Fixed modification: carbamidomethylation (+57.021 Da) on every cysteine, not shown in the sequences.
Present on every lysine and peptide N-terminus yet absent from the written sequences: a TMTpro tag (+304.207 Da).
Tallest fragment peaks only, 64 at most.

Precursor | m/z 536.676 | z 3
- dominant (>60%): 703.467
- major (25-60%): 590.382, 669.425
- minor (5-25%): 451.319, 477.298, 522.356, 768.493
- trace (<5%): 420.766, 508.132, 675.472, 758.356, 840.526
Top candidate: TALLHVFAK
Probability: 0.99
Calculated mass: 1607.0056 Da
Bonds covered: 7 of 8
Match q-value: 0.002
Order not fixed by the main ion series: T1-A2
Marked peaks:
420.766  b5²⁺
451.319  y1
477.298  b2
522.356  y2
590.382  b3
669.425  y3
675.472  a4
703.467  b4
768.493  y4
840.526  b5

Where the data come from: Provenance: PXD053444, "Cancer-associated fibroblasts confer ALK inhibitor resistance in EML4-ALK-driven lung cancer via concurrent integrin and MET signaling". The origin of the sample is Homo sapiens. Recorded for this sample: run type: fraction series; extract: whole proteome (no phospho-enrichment); tmt channels: vehicle (DMSO) or ALK inhibitor (AL1), monoculture or coculture with fibroblasts, 4 replicates each; fraction: 10. The enzyme used for digestion was trypsin. Instrument used: Q Exactive.